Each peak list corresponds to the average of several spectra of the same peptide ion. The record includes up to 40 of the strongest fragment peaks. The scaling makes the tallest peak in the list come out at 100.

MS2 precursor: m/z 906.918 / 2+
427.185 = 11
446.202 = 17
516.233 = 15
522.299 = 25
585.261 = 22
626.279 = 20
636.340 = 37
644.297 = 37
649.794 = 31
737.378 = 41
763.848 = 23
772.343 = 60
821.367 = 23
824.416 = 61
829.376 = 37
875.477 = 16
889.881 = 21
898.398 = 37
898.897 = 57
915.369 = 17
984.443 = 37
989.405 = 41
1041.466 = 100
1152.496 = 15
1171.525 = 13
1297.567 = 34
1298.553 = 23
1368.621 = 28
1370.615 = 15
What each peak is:
| m/z | ion |
|---|---|
| 522.30 | y4 |
| 636.34 | y5 +N |
| 737.38 | y6 +T |
| 824.42 | y7 +S |
| 984.44 | y8 +C[Carbamidomethyl] |
| 1041.47 | y9 +G |
| 585.26 | y10²⁺ +Q |
| 1297.57 | y11 +Q |
| 1368.62 | y12 +A |
| 763.85 | y14²⁺ +SA |
| 516.23 | b6 |
| 644.30 | b7 +Q |
| 772.34 | b8 +Q |
| 829.38 | b9 +G |
| 989.41 | b10 +C[Carbamidomethyl] |
| 1152.50 | y10-NH3 |
| 427.19 | b5-H2O |
| 626.28 | b7-H2O |
| 898.40 | parent-NH3²⁺ |
| 898.90 | parent-NH3²⁺ M+1 |
| 1298.55 | y11 M+1 |
Leading candidate: TANSAAQQGC[Carbamidomethyl]STNIFSR (firm, 99%)
Monoisotopic mass: 1811.8221 Da | Matched intensity: 83%

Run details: Sample source (organism): Zea mays. Fragmentation technique: CID.